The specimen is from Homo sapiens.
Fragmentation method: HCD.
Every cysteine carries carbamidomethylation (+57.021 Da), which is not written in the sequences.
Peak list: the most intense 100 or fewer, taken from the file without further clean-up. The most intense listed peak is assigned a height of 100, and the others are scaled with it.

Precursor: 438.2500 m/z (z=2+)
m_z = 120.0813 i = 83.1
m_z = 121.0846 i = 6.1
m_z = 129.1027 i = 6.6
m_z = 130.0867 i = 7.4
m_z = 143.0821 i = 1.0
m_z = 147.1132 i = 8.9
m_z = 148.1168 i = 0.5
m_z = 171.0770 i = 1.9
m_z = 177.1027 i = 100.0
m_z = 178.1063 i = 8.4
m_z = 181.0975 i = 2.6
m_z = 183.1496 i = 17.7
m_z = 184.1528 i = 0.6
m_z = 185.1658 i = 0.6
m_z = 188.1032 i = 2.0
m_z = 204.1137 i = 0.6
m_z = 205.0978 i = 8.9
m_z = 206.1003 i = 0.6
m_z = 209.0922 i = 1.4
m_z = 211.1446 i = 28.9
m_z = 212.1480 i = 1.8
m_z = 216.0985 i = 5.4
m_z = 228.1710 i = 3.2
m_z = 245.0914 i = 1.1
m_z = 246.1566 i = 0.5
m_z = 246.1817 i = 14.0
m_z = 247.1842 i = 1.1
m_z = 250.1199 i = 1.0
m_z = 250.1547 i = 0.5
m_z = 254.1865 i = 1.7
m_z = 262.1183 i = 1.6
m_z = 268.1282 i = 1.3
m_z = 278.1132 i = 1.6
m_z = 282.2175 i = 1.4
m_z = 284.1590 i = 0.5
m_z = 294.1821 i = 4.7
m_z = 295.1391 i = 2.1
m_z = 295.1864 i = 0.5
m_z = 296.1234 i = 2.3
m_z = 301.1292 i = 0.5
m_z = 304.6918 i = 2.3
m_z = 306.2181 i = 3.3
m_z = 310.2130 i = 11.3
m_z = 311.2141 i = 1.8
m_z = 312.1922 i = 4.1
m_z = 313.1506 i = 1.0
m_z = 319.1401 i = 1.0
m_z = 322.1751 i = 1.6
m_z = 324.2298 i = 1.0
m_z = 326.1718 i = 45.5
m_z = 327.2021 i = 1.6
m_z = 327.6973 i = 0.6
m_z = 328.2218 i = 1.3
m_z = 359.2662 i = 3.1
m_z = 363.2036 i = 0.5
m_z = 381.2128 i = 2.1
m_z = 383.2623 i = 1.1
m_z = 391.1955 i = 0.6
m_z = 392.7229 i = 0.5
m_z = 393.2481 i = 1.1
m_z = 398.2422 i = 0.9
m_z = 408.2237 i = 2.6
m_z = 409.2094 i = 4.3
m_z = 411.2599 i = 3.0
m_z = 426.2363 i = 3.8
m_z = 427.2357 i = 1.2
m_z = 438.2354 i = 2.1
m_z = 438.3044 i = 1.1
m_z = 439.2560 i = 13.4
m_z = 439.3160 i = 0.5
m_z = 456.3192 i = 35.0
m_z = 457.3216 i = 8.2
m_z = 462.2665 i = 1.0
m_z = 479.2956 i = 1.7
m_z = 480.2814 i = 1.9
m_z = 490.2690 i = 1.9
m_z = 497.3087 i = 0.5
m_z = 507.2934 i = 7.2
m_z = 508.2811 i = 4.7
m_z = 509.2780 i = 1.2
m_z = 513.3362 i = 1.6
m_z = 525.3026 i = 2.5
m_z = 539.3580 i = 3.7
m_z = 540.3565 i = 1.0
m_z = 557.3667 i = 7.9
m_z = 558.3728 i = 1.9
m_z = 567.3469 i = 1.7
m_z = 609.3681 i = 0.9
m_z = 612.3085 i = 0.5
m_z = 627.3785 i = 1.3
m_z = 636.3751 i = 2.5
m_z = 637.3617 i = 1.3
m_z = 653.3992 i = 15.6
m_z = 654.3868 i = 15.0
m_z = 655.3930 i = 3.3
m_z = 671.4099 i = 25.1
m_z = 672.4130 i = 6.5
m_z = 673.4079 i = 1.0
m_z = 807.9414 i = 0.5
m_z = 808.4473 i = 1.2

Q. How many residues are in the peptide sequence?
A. It has 8 residues.

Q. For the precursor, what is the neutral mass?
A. 874.485 Da, found by subtracting 1.00728 from the m/z and multiplying the difference by 2.

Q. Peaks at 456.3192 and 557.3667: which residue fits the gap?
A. The distance between the peaks is 101.0475, which fits the residue mass of threonine (T), 101.0477.

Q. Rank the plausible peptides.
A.
1. GFNTPLVK | 90%

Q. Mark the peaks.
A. 147.11 y1; 246.18 y2; 359.27 y3; 456.32 y4; 557.37 y5; 671.41 y6; 205.10 b2; 319.14 b3; 129.10 y1-H2O; 130.09 y1-NH3; 228.17 y2-H2O; 539.36 y5-H2O; 653.40 y6-H2O; 654.39 y6-NH3; 327.20 y6-H2O^2; 327.70 y6-NH3^2; 301.13 b3-H2O; 177.10 a2; 183.15 int. PL-CO; 188.10 int. NT-CO; 211.14 int. PL; 216.10 int. NT; 262.12 int. FN; 294.18 int. TPL-H2O; 295.14 int. NTP-H2O; 310.21 int. PLV; 312.19 int. TPL; 313.15 int. NTP; 411.26 int. TPLV; 426.24 int. NTPL; 120.08 immonium F; 121.08 immonium F isotope; 148.12 y1 isotope; 178.11 a2 isotope; 184.15 int. PL-CO isotope; 206.10 b2 isotope; 212.15 int. PL isotope; 247.18 y2 isotope; 295.19 int. TPL-H2O isotope; 311.21 int. PLV isotope; 427.24 int. NTPL isotope; 457.32 y4 isotope; 540.36 y5-H2O isotope; 558.37 y5 isotope; 655.39 y6-NH3 isotope; 672.41 y6 isotope

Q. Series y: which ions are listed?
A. y1, y2, y3, y4, y5 and y6.